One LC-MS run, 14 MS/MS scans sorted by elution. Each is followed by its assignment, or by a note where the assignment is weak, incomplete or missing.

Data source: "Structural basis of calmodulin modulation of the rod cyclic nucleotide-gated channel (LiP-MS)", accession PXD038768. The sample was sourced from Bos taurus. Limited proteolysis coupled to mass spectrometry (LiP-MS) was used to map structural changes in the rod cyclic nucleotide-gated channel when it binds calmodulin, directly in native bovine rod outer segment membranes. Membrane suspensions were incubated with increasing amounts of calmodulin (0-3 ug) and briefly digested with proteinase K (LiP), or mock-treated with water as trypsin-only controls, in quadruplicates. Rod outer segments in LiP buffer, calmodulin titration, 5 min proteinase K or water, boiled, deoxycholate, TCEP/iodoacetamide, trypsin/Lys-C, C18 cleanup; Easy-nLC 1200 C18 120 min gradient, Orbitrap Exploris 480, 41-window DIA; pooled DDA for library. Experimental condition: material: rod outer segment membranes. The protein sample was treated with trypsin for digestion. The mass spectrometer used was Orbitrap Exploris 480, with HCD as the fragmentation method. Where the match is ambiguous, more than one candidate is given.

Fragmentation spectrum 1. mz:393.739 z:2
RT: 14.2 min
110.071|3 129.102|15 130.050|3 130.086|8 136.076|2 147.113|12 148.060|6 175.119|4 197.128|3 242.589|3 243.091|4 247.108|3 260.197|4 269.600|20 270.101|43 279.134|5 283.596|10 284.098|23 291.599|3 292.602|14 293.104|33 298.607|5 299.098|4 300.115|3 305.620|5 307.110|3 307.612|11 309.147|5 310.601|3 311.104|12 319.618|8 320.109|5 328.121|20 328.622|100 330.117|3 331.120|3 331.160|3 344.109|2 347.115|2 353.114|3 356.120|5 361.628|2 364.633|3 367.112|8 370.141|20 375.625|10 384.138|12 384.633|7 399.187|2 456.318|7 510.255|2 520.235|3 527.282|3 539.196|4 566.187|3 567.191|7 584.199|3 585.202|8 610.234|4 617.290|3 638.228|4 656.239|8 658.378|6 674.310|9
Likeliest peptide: KSDPVIK (confidence 90%)
Monoisotopic mass: 785.4647 Da | Protein's organism: Bos taurus | Residues the ladder does not order: S2-D3, P4-V5
Fragment matches: y1-H2O = 129.102, y1-NH3 = 130.086, y1 = 147.113, y2 = 260.197, b3 = 331.160, y4 = 456.318, b5-NH3 = 510.255, b5 = 527.282, y6 = 658.378

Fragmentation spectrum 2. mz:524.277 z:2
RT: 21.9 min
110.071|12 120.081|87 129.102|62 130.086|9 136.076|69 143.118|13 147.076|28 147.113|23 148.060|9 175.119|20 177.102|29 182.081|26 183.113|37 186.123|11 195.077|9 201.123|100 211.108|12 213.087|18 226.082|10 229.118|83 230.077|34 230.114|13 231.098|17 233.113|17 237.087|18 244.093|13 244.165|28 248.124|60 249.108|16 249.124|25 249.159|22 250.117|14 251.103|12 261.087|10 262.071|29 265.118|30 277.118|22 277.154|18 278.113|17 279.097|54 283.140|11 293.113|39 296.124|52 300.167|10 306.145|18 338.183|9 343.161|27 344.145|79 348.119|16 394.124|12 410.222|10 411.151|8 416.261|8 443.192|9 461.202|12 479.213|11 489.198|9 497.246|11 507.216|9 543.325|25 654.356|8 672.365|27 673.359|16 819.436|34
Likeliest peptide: EVFENGKPK (confidence 98%)
Monoisotopic mass: 1046.5397 Da | Protein's organism: Bos taurus | Residues the ladder does not order: E1-V2, N5-K7
Fragment matches: imm F = 120.081, y1-H2O = 129.102, y1-NH3 = 130.086, y1 = 147.113, a2 = 201.123, b2-H2O = 211.108, b2 = 229.118, y2 = 244.165, int(NGK) = 300.167, y7²⁺ = 410.222, y5 = 543.325, y6-H2O = 654.356, y6 = 672.365, y7 = 819.436

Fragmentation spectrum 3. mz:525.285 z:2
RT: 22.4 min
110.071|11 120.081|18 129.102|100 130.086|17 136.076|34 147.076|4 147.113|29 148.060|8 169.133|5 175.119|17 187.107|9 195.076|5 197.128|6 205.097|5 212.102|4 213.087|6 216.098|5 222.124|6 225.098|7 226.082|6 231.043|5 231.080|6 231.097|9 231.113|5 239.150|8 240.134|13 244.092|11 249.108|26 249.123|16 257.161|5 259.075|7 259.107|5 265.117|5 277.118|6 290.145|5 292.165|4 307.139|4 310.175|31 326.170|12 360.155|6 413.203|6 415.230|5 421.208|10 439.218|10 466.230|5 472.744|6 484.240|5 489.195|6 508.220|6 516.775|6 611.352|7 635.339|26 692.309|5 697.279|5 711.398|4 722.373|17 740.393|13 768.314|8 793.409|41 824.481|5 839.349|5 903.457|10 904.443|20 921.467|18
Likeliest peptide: KQASPVEYK (confidence 99%)
Monoisotopic mass: 1048.5553 Da | Protein's organism: Bos taurus | Residues the ladder does not order: P5-V6
Fragment matches: y1-H2O = 129.102, y1-NH3 = 130.086, imm Y = 136.076, y1 = 147.113, int(PV-CO) = 169.133, int(PV) = 197.128, b2-H2O = 239.150, b2-NH3 = 240.134, b2 = 257.161, y2-H2O = 292.165, y2 = 310.175, int(PVE) = 326.170, int(SPVE) = 413.203, b4 = 415.230, y3-H2O = 421.208, y3 = 439.218, prec-NH3²⁺ = 516.775, b6 = 611.352, y5 = 635.339, y6 = 722.373, b7 = 740.393, y7 = 793.409, b8 = 903.457, y8-NH3 = 904.443, y8 = 921.467

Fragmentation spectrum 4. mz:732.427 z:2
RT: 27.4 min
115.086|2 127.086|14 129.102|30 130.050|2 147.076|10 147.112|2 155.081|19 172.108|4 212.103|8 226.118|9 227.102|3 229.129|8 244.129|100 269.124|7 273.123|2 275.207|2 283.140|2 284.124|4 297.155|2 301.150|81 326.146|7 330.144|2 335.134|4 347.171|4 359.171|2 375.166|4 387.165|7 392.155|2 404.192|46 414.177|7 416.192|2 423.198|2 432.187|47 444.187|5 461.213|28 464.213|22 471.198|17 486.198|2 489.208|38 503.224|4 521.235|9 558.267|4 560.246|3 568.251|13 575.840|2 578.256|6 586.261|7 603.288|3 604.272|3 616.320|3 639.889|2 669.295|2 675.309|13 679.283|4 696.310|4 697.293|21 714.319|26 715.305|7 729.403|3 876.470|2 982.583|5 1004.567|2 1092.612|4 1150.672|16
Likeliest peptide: ANKPAPNHVIFKK (confidence 90%)
Monoisotopic mass: 1462.8409 Da | Protein's organism: Bos taurus | Residues the ladder does not order: A1-N2, P4-A5, P6-F11
Fragment matches: y1-H2O = 129.102, y1 = 147.112, y2 = 275.207, b3-NH3 = 297.155, y10²⁺ = 575.840, y11²⁺ = 639.889, y8 = 982.583, y10 = 1150.672

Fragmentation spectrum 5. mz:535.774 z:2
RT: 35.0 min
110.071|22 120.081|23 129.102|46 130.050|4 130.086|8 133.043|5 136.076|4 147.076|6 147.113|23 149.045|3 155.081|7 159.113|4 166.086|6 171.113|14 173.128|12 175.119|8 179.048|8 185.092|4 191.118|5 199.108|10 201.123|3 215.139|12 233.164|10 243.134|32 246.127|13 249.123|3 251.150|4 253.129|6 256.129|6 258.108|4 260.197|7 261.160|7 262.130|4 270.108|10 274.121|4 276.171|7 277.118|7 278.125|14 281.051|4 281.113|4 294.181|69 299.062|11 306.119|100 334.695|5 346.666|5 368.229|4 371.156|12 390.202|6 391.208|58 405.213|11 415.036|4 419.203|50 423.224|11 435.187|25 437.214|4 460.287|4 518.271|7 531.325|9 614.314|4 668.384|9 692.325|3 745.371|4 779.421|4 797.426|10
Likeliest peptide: C(+57.02)LEHALTAR (confidence 90%)
Monoisotopic mass: 1069.5339 Da | Protein's organism: Bos taurus | Residues the ladder does not order: C1-L2, L6-A8
Fragment matches: imm H = 110.071, a1 = 133.043, y1 = 175.119, a2 = 246.127, b2 = 274.121, y6²⁺ = 334.695, y4 = 460.287, y5 = 531.325, y6 = 668.384, y7-H2O = 779.421, y7 = 797.426

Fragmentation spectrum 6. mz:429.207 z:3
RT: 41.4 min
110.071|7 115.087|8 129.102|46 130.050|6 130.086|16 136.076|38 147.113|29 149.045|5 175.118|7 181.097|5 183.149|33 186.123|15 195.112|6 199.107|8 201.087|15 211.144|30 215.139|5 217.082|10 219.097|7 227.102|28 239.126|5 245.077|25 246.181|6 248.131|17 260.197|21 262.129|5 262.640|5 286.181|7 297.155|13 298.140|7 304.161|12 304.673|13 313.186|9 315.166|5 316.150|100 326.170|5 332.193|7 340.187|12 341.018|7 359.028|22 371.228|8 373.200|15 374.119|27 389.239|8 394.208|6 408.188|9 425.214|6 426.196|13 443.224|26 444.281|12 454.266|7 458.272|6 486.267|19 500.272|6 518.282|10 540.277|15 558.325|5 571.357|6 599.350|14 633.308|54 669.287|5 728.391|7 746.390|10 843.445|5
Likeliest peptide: KDPIYSYDER (confidence 80%); else EVC(+57.02)HLEEELK (confidence 10%)
Fragment matches under the best match: imm Y = 136.076, y1 = 175.118, b2-NH3 = 227.102, y2 = 304.161, a3 = 313.186, b7-H2O²⁺ = 425.214, b4 = 454.266, y5 = 669.287

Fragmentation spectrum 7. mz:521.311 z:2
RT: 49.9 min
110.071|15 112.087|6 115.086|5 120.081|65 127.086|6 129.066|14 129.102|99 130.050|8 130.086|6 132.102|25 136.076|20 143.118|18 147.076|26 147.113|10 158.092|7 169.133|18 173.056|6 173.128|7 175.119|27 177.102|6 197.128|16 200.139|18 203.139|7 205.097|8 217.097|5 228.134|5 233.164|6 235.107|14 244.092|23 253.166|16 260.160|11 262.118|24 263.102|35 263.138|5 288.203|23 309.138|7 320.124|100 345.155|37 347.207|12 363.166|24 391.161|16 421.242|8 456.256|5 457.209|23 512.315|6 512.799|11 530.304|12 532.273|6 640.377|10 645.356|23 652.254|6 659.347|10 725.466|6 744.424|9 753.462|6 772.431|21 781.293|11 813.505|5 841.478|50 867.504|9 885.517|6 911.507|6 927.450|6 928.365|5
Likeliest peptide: RLLEQVQR (confidence 70%); else RLLAEGINR (confidence 20%)
Fragment matches under the best match: imm R-NH3 = 112.087, y1-NH3 = 158.092, y1 = 175.119, b2-NH3 = 253.166, b4 = 512.315, prec-NH3²⁺ = 512.799, y4 = 530.304, b5 = 640.377, y5 = 659.347, y6 = 772.431, b7 = 867.504, y7 = 885.517
Probable second peptide in the scan: AKPVLEDLR, charge 2, m/z 520.81; its peaks: b2 = 200.139, y2 = 288.203, y4 = 532.273, y5 = 645.356, y6 = 744.424, y7 = 841.478

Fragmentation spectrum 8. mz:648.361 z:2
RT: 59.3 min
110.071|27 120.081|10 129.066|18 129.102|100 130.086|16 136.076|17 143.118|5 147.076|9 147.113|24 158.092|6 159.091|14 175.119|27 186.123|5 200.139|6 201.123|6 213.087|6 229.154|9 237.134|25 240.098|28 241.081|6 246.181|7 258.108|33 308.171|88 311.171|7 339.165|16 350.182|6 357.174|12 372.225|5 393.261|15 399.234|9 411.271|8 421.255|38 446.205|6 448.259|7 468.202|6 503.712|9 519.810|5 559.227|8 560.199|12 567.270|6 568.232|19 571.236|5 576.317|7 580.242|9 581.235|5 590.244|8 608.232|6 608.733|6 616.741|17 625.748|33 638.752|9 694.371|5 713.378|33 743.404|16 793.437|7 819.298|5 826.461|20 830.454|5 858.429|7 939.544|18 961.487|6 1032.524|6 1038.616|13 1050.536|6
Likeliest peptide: EQVLLHQMAVK (confidence 99%)
Monoisotopic mass: 1294.7067 Da | Protein's organism: Bos taurus | Residues the ladder does not order: E1-Q2, M8-A9
Fragment matches: imm H = 110.071, y1-H2O = 129.102, y1-NH3 = 130.086, y1 = 147.113, y2-NH3 = 229.154, b2-H2O = 240.098, b2-NH3 = 241.081, y2 = 246.181, b2 = 258.108, b3-H2O = 339.165, b3 = 357.174, y4 = 448.259, int(HQMA) = 468.202, y9²⁺ = 519.810, y5 = 576.317, y6 = 713.378, y7 = 826.461, b7-H2O = 830.454, y8 = 939.544, b8-H2O = 961.487, b9-H2O = 1032.524, y9 = 1038.616, b9 = 1050.536

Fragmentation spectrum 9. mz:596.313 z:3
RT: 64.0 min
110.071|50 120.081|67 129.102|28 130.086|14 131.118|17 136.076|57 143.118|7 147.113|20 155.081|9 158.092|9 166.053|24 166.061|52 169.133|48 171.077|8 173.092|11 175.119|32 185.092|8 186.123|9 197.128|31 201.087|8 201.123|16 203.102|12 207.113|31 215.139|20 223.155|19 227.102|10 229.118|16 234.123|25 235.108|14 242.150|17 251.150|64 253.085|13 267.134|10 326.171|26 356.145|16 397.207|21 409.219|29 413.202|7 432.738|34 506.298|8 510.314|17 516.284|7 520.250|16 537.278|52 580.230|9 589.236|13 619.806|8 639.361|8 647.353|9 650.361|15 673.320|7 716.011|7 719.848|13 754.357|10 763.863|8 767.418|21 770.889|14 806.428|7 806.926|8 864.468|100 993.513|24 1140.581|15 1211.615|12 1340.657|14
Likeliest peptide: IHPVEAFEPGAEHVVR (confidence 99%)
Monoisotopic mass: 1785.9162 Da | Protein's organism: Bos taurus | Residues the ladder does not order: I1-H2, P3-V4, G10-A11, H13-V15
Fragment matches: imm H = 110.071, imm F = 120.081, y1-NH3 = 158.092, y1 = 175.119, a2 = 223.155, b2 = 251.150, int(PVE) = 326.171, int(PVEA) = 397.207, y8²⁺ = 432.738, y4 = 510.314, y5 = 639.361, b6 = 647.353, int(PVEAFE) = 673.320, y7 = 767.418, y8 = 864.468, y9 = 993.513, y10 = 1140.581, y11 = 1211.615, y12 = 1340.657

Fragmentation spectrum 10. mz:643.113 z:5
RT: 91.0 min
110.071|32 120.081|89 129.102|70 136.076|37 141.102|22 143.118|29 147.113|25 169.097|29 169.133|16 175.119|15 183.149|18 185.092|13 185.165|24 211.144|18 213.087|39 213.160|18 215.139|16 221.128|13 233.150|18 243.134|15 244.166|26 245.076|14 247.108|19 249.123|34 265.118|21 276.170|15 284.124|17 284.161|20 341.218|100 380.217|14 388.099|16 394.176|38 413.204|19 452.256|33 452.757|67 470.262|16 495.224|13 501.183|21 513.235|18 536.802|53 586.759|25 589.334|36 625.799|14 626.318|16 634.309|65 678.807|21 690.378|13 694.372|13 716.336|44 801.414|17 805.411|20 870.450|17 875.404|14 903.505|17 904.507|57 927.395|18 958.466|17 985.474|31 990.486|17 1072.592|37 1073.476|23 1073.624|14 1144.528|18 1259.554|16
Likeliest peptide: FKLEAPDADELPRAEFDPGQDTYQHPPK (confidence 90%)
Monoisotopic mass: 3210.5258 Da | Protein's organism: Bos taurus | Residues the ladder does not order: F1-K2, L3-A5, P6-D7, A8-D17, P18-Q20, T22-H25
Fragment matches: imm H = 110.071, imm F = 120.081, y1-H2O = 129.102, imm Y = 136.076, y1 = 147.113, y2 = 244.166, b2 = 276.170, int(APD) = 284.124, y3 = 341.218, b5 = 589.334, y11-NH3²⁺ = 625.799, y11²⁺ = 634.309, int(PRAEFD) = 716.336, b7 = 801.414, y7 = 870.450, y8 = 985.474

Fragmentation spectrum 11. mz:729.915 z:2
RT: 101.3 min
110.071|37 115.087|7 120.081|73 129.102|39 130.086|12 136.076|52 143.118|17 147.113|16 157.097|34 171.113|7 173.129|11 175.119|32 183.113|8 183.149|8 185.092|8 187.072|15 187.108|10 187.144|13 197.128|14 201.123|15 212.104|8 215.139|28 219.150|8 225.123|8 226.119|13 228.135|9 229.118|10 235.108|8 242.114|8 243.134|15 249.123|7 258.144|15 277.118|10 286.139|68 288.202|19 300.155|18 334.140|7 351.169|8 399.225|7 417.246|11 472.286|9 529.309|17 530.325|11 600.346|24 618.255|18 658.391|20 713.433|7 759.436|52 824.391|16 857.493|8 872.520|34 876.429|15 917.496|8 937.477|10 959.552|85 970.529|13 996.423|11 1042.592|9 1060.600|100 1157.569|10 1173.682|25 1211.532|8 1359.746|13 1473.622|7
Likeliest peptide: VGELTSLTQIELR (confidence 99%)
Monoisotopic mass: 1457.8090 Da | Protein's organism: Bos taurus | Residues the ladder does not order: none
Fragment matches: a2 = 129.102, b2 = 157.097, int(SL-CO) = 173.129, y1 = 175.119, int(SL-H2O) = 183.113, int(GE) = 187.072, int(LT-CO) = 187.144, int(LT-H2O) = 197.128, int(SL) = 201.123, int(LT) = 215.139, int(EL-H2O) = 225.123, int(EL) = 243.134, a3 = 258.144, b3 = 286.139, y2 = 288.202, int(GEL) = 300.155, b4 = 399.225, y3 = 417.246, y4 = 530.325, y5 = 658.391, y6 = 759.436, y7 = 872.520, y8 = 959.552, y9 = 1060.600, y10 = 1173.682, y12 = 1359.746

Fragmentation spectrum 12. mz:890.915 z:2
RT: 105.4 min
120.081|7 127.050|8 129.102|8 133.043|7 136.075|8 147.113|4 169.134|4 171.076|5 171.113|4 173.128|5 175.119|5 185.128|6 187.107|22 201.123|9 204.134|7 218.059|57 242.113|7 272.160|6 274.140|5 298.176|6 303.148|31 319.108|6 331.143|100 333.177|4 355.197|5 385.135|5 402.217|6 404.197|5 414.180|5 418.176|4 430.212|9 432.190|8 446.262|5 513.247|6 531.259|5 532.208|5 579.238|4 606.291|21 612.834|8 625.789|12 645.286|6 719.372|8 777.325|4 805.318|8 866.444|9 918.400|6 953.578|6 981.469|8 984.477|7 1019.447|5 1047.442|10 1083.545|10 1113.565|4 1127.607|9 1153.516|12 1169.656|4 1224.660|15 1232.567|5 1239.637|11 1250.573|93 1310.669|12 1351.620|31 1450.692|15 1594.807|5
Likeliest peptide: C(+57.02)GIVTPGDDFLC(+57.02)LEGK (confidence 99%)
Monoisotopic mass: 1779.8172 Da | Residues the ladder does not order: C1-G2, G7-D8
Fragment matches: imm F = 120.081, y1-H2O = 129.102, a1 = 133.043, y1 = 147.113, int(GI) = 171.113, int(VT-CO) = 173.128, y2-NH3 = 187.107, int(VT) = 201.123, y2 = 204.134, b2 = 218.059, int(VTP) = 298.176, a3 = 303.148, b3 = 331.143, y3 = 333.177, int(VTPG) = 355.197, int(PGDD) = 385.135, a4 = 402.217, b4 = 430.212, y4 = 446.262, b5-H2O = 513.247, b5 = 531.259, y5 = 606.291, y11²⁺ = 625.789, int(PGDDFL) = 645.286, y6 = 719.372, y7 = 866.444, y8 = 981.469, y10 = 1153.516, y11-H2O = 1232.567, y11 = 1250.573, y12 = 1351.620, y13 = 1450.692

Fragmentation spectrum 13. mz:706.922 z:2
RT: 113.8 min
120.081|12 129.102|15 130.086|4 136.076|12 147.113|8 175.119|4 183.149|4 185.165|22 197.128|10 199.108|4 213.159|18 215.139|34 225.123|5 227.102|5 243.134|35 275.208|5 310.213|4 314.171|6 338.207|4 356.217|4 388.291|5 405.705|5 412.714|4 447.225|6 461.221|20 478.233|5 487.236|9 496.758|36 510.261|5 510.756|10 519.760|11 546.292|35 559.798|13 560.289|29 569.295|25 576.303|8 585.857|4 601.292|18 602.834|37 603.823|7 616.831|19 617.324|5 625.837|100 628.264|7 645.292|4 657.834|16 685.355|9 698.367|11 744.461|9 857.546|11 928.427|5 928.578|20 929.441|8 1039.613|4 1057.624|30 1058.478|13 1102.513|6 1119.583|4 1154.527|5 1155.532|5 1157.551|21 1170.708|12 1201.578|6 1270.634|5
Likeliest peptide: ELIEALQEVLKK (confidence 99%)
Monoisotopic mass: 1411.8286 Da | Protein's organism: Bos taurus | Residues the ladder does not order: E1-L2, Q7-V9
Fragment matches: y1-H2O = 129.102, y1-NH3 = 130.086, y1 = 147.113, a2 = 215.139, b2-H2O = 225.123, b2 = 243.134, y2 = 275.208, int(IEA) = 314.171, b3-H2O = 338.207, b3 = 356.217, y3 = 388.291, y10²⁺ = 585.857, y6 = 744.461, y7 = 857.546, y8 = 928.578, y9-H2O = 1039.613, y9 = 1057.624, y10 = 1170.708

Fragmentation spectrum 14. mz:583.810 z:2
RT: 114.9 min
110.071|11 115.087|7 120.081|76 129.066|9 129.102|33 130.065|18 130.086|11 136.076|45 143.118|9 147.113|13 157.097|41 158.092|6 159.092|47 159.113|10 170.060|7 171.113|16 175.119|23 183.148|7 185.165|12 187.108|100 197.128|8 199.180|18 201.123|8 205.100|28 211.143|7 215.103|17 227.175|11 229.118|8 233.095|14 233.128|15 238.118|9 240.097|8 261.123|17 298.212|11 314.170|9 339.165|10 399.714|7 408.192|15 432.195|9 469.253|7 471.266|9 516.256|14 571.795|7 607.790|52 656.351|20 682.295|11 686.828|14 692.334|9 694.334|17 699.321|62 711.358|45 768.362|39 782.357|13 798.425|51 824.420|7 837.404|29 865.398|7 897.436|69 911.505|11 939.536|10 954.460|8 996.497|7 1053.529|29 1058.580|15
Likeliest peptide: LGVWQNFFR (confidence 99%)
Monoisotopic mass: 1165.6033 Da | Protein's organism: Bos taurus | Residues the ladder does not order: Q5-N6
Fragment matches: imm F = 120.081, a2 = 143.118, y1-NH3 = 158.092, imm W = 159.092, b2 = 171.113, y1 = 175.119, y3 = 469.253, y5-NH3 = 694.334, y5 = 711.358, y6 = 897.436, y7 = 996.497, y8 = 1053.529